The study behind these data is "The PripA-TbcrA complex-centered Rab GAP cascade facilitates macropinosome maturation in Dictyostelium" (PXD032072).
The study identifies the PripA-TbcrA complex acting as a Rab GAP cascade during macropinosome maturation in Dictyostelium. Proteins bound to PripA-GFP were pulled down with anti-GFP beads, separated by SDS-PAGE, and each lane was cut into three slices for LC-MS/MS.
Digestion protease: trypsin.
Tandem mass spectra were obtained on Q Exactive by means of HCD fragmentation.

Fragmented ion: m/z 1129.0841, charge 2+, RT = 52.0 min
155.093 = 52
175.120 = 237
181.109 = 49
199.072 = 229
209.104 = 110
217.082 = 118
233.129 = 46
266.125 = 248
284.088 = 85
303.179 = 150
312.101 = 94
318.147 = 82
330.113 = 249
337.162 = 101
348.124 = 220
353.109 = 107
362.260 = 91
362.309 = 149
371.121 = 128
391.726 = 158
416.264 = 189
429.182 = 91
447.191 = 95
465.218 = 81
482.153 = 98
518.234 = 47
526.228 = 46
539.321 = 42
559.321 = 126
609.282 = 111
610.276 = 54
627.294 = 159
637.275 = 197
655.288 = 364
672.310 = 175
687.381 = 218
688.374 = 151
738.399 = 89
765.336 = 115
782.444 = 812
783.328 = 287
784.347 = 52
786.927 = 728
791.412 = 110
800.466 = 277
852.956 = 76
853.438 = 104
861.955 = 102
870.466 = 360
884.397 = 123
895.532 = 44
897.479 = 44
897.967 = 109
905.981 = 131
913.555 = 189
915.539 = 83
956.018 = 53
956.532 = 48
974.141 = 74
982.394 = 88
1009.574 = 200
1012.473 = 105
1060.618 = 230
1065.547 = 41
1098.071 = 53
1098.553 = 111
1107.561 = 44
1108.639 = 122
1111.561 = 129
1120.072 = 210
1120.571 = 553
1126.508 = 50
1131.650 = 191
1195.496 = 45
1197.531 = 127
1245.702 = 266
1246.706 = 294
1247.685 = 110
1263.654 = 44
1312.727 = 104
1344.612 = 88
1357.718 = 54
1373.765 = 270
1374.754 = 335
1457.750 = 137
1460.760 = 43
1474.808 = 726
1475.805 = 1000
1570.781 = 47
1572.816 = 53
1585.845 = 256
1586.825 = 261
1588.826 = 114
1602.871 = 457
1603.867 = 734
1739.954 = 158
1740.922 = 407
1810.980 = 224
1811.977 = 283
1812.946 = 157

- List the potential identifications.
  ESMVAHQTQNAFLLQE(+14.02)IQR (probable)

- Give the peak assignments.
  1475.81 -> y12+ iso1 | 782.44 -> y6-H2O+ | 1603.87 -> y13+ iso1 | 1474.81 -> y12+ | 1120.57 -> precursor-NH3++ | 1602.87 -> y13+ | 655.29 -> b6+ | 870.47 -> y14++ | 1246.71 -> y10+ iso1 | 1811.98 -> y15+ iso1 | 800.47 -> y6+ | 1373.77 -> y11+ | 1245.70 -> y10+ | 1585.85 -> y13-NH3+ | 330.11 -> b3-H2O+ | 266.13 -> HQ internal | 175.12 -> y1+ | 1060.62 -> y8+ | 199.07 -> b2-H2O+ | 1810.98 -> y15+ | 348.12 -> b3+ | 687.38 -> y5+ | 1120.07 -> precursor-H2O++ | 637.28 -> b6-H2O+ | 1131.65 -> y9+ | 913.56 -> y7+ | 416.26 -> y3+ | 627.29 -> a6+ | 303.18 -> y2+ | 905.98 -> y15++ | 1197.53 -> b11+ | 559.32 -> y4+ | 884.40 -> b8+ | 217.08 -> b2+ | 765.34 -> b7-H2O+ | 209.10 -> AH internal | 861.96 -> y14-NH3++ | 337.16 -> AHQ internal | 447.19 -> b4+ | 429.18 -> b4-H2O+ | 1344.61 -> b12+ | 318.15 -> SMV internal | 1126.51 -> b10+ | 181.11 -> AH-CO internal | 518.23 -> b5+ | 1570.78 -> b14+ | 895.53 -> y7-H2O+ | 897.48 -> y15-NH3++

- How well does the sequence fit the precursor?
  Error +9.5 ppm vs. calculated m/z 1129.0733.

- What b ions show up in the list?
  b2, b3, b4, b5, b6, b8, b10, b11, b12 and b14.

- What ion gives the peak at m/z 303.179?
  That peak, m/z 303.179, is y2+: the last 2 residues (QR), charge 1+.

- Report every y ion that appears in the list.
  y1, y2, y3, y4, y5, y6, y7, y8, y9, y10, y11, y12, y13, y14 and y15.